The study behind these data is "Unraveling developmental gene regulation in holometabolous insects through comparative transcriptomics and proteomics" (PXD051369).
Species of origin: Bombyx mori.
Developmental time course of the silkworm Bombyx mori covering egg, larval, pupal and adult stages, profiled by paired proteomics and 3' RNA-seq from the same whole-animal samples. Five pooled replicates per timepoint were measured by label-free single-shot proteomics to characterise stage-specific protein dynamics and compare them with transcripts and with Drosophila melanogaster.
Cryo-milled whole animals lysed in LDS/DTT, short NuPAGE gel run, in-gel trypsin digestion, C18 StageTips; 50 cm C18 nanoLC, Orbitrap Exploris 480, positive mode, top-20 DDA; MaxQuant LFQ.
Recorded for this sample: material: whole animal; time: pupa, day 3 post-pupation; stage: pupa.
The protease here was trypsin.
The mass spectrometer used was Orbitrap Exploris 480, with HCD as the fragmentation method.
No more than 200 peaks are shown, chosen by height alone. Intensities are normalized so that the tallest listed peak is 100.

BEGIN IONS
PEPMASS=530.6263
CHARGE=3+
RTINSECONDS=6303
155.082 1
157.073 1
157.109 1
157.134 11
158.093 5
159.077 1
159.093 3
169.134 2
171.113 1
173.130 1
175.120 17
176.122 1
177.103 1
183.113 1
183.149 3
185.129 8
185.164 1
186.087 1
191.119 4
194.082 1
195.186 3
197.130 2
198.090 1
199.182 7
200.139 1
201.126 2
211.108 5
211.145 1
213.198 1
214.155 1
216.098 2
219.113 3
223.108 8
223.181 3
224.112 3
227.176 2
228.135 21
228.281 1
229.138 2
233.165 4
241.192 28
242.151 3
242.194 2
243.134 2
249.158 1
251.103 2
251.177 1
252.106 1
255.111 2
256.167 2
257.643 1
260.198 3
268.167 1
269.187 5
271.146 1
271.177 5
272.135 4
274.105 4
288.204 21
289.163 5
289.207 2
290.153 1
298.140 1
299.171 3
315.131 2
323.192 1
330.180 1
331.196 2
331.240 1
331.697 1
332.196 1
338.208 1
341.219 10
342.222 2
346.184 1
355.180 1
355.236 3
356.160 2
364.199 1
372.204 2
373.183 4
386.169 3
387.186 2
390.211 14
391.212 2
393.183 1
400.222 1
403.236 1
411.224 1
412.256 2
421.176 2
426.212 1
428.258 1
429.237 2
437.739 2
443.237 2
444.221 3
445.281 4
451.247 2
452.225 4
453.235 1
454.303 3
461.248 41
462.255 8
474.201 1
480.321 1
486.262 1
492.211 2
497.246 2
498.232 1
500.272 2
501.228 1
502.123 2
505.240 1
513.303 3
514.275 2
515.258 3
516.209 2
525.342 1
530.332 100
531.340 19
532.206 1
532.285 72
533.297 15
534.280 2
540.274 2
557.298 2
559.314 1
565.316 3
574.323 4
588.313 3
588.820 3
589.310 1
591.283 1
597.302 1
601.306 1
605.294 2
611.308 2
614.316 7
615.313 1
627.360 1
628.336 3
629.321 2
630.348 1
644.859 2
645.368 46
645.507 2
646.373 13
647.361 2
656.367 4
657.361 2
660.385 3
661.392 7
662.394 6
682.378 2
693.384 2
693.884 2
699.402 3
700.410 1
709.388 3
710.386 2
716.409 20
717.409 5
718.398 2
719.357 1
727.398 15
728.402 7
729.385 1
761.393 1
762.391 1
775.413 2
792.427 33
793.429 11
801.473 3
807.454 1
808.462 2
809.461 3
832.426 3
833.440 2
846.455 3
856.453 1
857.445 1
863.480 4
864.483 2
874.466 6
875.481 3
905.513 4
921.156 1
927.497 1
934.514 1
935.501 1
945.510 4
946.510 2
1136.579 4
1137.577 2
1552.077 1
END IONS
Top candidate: VQLISDAFALAATNR (confident)
Modified residues: none | Formula: C70H116N20O22 | Calculated mass: 1588.8573 Da | Precursor mass error: -0.1 ppm | Matched intensity: 49% | Cleavages seen: 12 of 14 | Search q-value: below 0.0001 | Species: Bombyx mori
Labelled peaks:
y(5) 532.285
y(6) 645.368
y(4) 461.248
b(2) 228.135
y(7) 716.409
y(1) 175.120
b(7) 727.398
y(3) 390.211
y(6) isotope 646.373
internal AL-28 157.134
b(3) 341.219
y(4) isotope 462.255
internal AL 185.129
b(7) isotope 728.402
internal LI-28 199.182
b(8) 874.466
y(7) isotope 717.409
y(2) 289.163
b(2)-17 211.108
y(1)-17 158.093
y(2)-17 272.135
y(11) 1136.579
b(6) 656.367
b(9) 945.510
internal SDA 274.105
y(3)-17 373.183
y(8) 863.480
internal AF-28 191.119
internal AF 219.113
y(5)-17 515.258
b(4) 454.303
b(7)-18 709.388
a(7) 699.402
y(8)-17 846.455
y(6)-17 628.336
internal QLI 355.236
internal QL 242.151
y(4)-17 444.221
internal LISD 429.237
y(5)-18 514.275
b(9) isotope 946.510
y(4)-18 443.237
internal ISDA 387.186
b(7)-18 isotope 710.386
internal IS 201.126
internal ALA 256.167
internal LI 227.176
y(8) isotope 864.483
b(2) isotope 229.138
b(3) isotope 342.222
y(3) isotope 391.212
internal TN 216.098
internal SDAF 421.176
y(3)-18 372.204
y(11) isotope 1137.577
a(2) 200.139
b(8)-18 856.453
internal IS-28 173.130
b(9)-18 927.497
y(6)-18 627.360
y(6)^2+ 323.192
y(5)-18^2+ 257.643
internal FAL 332.196
y(9) 934.514
b(8)-17 857.445
internal AFAL 403.236
a(7) isotope 700.410
y(1)-18 157.109
internal AFA 290.153
internal IS-18 183.113
internal QL-28 214.155
y(1) isotope 176.122